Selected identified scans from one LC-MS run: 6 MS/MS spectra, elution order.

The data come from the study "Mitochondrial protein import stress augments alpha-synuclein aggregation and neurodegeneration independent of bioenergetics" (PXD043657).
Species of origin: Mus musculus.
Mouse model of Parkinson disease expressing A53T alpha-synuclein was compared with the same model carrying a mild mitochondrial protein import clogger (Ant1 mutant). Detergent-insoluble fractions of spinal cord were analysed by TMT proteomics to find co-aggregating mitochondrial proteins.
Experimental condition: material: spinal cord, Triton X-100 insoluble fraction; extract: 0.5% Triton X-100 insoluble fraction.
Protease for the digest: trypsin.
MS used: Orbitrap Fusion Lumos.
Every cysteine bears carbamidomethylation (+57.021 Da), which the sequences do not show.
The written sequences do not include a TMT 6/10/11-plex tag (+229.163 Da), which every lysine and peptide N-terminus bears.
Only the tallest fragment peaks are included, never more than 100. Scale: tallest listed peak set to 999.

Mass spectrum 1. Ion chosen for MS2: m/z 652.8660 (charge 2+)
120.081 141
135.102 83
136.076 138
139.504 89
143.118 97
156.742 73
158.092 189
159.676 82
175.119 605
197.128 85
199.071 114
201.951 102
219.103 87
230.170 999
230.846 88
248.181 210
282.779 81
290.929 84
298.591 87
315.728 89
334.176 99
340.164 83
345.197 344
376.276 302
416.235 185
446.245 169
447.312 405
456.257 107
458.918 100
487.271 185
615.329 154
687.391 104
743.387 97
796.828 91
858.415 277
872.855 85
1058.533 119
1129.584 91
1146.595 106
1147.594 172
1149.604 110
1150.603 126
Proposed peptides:
* DAAQQDAK - confident
Monoisotopic mass: 1303.7138 Da
Fragment assignments: 376.28 (y1), 447.31 (y2), 345.20 (b1), 416.24 (b2), 487.27 (b3), 615.33 (b4), 743.39 (b5), 858.42 (b6), 230.17 (tag ion)

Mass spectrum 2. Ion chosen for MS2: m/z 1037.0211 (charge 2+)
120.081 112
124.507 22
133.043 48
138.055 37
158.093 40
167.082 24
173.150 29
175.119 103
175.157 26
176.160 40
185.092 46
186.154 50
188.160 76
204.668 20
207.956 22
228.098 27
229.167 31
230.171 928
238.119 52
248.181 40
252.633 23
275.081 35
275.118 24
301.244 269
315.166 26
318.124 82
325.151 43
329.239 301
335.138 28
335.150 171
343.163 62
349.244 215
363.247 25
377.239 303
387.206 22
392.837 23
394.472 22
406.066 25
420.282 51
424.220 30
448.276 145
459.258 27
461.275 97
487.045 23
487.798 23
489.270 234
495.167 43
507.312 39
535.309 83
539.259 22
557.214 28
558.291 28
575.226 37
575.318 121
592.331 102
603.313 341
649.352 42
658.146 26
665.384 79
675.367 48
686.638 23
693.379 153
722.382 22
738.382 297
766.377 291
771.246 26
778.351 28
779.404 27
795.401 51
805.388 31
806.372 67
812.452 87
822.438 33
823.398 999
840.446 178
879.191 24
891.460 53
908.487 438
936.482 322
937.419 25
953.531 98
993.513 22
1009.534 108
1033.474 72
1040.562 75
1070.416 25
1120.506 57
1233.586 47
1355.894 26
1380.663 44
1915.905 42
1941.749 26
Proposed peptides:
* FASGTFLSPSASVQECR - confident
Monoisotopic mass: 2072.0200 Da
Fragment assignments: 175.12 (y1), 335.15 (y2), 778.35 (y6), 1033.47 (y9), 1120.51 (y10), 1233.59 (y11), 1380.66 (y12), 377.24 (b1), 448.28 (b2), 535.31 (b3), 592.33 (b4), 693.38 (b5), 840.45 (b6), 953.53 (b7), 1040.56 (b8), 158.09 (y1-17), 318.12 (y2-17), 575.23 (y4-17), 675.37 (b5-18), 822.44 (b6-18), 349.24 (a1), 420.28 (a2), 507.31 (a3), 665.38 (a5), 812.45 (a6), 315.17 (SVQ internal), 343.16 (SPSA internal), 120.08 (imm(F)), 133.04 (imm(C(cam))), 230.17 (tag ion)

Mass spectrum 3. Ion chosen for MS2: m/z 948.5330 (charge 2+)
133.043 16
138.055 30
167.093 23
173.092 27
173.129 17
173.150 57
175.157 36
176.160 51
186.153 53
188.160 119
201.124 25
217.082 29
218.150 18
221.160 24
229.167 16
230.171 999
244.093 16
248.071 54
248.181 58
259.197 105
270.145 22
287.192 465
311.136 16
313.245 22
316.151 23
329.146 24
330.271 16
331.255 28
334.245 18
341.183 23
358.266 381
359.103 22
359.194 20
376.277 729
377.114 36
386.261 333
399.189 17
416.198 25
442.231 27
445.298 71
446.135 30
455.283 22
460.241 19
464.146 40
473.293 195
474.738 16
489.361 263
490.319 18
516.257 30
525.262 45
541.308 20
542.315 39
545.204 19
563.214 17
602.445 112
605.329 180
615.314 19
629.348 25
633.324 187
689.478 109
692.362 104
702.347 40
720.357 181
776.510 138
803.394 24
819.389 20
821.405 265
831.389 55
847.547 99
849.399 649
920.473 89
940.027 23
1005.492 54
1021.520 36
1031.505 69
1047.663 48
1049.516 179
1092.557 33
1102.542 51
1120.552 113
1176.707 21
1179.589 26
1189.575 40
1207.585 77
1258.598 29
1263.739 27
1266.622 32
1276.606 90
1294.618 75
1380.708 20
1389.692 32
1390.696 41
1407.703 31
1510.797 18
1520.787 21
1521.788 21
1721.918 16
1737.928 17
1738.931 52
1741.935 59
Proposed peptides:
* GVSCSEVTASSLIK - confident
Monoisotopic mass: 1895.0440 Da
Fragment assignments: 376.28 (y1), 489.36 (y2), 602.45 (y3), 689.48 (y4), 776.51 (y5), 847.55 (y6), 1047.66 (y8), 1176.71 (y9), 1263.74 (y10), 1510.80 (y12), 287.19 (b1), 386.26 (b2), 473.29 (b3), 633.32 (b4), 720.36 (b5), 849.40 (b6), 1049.52 (b8), 1120.55 (b9), 1207.59 (b10), 1294.62 (b11), 1407.70 (b12), 1520.79 (b13), 455.28 (b3-18), 615.31 (b4-18), 702.35 (b5-18), 831.39 (b6-18), 1031.51 (b8-18), 1102.54 (b9-18), 1189.58 (b10-18), 1276.61 (b11-18), 1389.69 (b12-18), 259.20 (a1), 358.27 (a2), 445.30 (a3), 605.33 (a4), 692.36 (a5), 821.41 (a6), 1021.52 (a8), 1092.56 (a9), 1179.59 (a10), 1266.62 (a11), 173.09 (TA internal), 173.13 (VT-28 internal), 201.12 (VT internal), 217.08 (SE internal), 248.07 (SC internal), 316.15 (SEV internal), 359.10 (CSE-18 internal), 359.19 (VTAS internal), 377.11 (CSE internal), 464.15 (SCSE internal), 133.04 (imm(C(cam))), 230.17 (tag ion), 1390.70 (b12-18+i), 1521.79 (b13+i)

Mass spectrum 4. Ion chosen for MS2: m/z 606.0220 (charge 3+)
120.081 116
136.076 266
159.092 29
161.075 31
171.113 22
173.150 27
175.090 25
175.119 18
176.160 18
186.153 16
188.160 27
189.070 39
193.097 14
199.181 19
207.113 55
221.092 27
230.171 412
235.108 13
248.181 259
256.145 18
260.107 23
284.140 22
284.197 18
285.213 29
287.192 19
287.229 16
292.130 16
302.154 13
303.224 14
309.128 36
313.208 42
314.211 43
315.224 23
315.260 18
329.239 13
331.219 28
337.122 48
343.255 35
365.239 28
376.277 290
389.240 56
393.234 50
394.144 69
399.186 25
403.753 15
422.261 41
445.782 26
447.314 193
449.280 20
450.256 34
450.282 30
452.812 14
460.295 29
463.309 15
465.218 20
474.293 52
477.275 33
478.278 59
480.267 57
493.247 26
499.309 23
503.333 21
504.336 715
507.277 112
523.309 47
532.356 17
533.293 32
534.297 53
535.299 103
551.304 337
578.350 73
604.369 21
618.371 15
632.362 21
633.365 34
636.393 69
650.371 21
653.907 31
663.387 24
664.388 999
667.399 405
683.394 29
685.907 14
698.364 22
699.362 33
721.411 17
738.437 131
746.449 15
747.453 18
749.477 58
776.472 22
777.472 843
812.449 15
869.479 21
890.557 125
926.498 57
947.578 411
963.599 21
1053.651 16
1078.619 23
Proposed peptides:
* YSALIIGMAYGAK - confident
Monoisotopic mass: 1815.0370 Da
Fragment assignments: 376.28 (y1), 447.31 (y2), 504.34 (y3), 667.40 (y4), 738.44 (y5), 869.48 (y6), 926.50 (y7), 393.23 (b1), 480.27 (b2), 551.30 (b3), 664.39 (b4), 777.47 (b5), 890.56 (b6), 947.58 (b7), 1078.62 (b8), 650.37 (y4-17), 721.41 (y5-17), 533.29 (b3-18), 365.24 (a1), 523.31 (a3), 636.39 (a4), 749.48 (a5), 161.08 (GM-28 internal), 171.11 (IG internal), 189.07 (GM internal), 193.10 (YG-28 internal), 207.11 (AY-28 internal), 221.09 (YG internal), 235.11 (AY internal), 260.11 (GMA internal), 284.20 (IIG internal), 292.13 (AYG internal), 302.15 (IGM internal), 136.08 (imm(Y)), 230.17 (tag ion)

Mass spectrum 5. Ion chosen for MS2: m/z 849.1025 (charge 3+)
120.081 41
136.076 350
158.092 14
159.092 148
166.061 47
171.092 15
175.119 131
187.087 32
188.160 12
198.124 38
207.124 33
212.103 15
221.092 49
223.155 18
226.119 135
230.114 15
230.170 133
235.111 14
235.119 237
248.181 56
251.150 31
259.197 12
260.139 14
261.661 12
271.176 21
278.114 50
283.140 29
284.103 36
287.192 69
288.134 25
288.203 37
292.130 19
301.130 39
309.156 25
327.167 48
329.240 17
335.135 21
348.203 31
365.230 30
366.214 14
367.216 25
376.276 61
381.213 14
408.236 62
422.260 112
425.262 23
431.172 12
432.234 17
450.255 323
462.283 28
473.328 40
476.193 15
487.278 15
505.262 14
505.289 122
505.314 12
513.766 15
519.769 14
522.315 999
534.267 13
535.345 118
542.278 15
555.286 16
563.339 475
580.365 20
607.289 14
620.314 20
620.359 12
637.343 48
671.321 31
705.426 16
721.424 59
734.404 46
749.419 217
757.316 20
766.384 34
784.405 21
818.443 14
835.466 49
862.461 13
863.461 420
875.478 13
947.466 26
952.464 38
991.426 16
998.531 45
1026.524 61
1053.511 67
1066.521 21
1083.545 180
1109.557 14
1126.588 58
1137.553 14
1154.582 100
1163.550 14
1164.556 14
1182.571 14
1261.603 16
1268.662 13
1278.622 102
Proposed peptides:
* GYIWNYGALPQTWEDPHLR - confident
Monoisotopic mass: 2544.2753 Da
Fragment assignments: 175.12 (y1), 288.20 (y2), 425.26 (y3), 522.32 (y4), 261.66 (y4^2), 637.34 (y5), 766.38 (y6), 952.46 (y7), 1053.51 (y8), 1278.62 (y10), 287.19 (b1), 450.26 (b2), 563.34 (b3), 749.42 (b4), 863.46 (b5), 1026.52 (b6), 1083.55 (b7), 1154.58 (b8), 158.09 (y1-17), 271.18 (y2-17), 408.24 (y3-17), 505.29 (y4-17), 620.31 (y5-17), 1163.55 (y9-18), 1261.60 (y10-17), 1066.52 (b7-17), 1137.55 (b8-17), 259.20 (a1), 422.26 (a2), 535.35 (a3), 721.42 (a4), 835.47 (a5), 998.53 (a6), 1126.59 (a8), 198.12 (PQ-28 internal), 207.12 (PH-28 internal), 212.10 (QT-18 internal), 221.09 (YG internal), 223.16 (HL-28 internal), 226.12 (PQ internal), 230.11 (QT internal), 235.12 (PH internal), 251.15 (HL internal), 260.14 (TW-28 internal), 278.11 (NY internal), 288.13 (TW internal), 292.13 (YGA internal), 301.13 (WN internal), 309.16 (PQT-18 internal), 327.17 (PQT internal), 335.14 (NYG internal), 348.20 (PHL internal), 757.32 (PQTWED internal), 136.08 (imm(Y)), 159.09 (imm(W)), 230.17 (tag ion), 1164.56 (y9-18+i)

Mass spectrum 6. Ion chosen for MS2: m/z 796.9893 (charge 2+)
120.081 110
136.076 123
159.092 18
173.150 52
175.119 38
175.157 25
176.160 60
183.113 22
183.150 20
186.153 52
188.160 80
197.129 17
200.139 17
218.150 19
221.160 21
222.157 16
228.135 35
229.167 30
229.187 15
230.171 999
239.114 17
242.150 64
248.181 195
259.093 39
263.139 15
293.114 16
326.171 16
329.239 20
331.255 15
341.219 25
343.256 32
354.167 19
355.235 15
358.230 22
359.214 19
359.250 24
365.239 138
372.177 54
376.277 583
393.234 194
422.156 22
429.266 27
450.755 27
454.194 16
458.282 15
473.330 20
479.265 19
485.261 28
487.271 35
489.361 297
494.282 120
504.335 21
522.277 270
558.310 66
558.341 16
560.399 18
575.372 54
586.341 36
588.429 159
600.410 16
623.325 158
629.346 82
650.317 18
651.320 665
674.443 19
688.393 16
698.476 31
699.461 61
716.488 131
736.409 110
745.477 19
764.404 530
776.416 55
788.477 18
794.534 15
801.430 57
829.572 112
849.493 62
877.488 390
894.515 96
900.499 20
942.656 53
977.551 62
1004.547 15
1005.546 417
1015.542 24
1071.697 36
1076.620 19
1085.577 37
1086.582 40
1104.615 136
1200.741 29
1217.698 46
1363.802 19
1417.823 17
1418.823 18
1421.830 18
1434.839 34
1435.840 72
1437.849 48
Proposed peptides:
* YEELLQVIK - confident
Monoisotopic mass: 1591.9591 Da
Fragment assignments: 376.28 (y1), 489.36 (y2), 588.43 (y3), 716.49 (y4), 829.57 (y5), 942.66 (y6), 1071.70 (y7), 1200.74 (y8), 393.23 (b1), 522.28 (b2), 651.32 (b3), 764.40 (b4), 877.49 (b5), 1005.55 (b6), 1104.62 (b7), 1217.70 (b8), 359.25 (y1-17), 698.48 (y4-18), 699.46 (y4-17), 365.24 (a1), 494.28 (a2), 623.33 (a3), 736.41 (a4), 849.49 (a5), 977.55 (a6), 1076.62 (a7), 788.48 (p-17^2), 200.14 (QV-28 internal), 228.14 (QV internal), 242.15 (LQ internal), 259.09 (EE internal), 341.22 (LQV internal), 354.17 (EEL-18 internal), 355.24 (LLQ internal), 372.18 (EEL internal), 485.26 (EELL internal), 136.08 (imm(Y)), 230.17 (tag ion)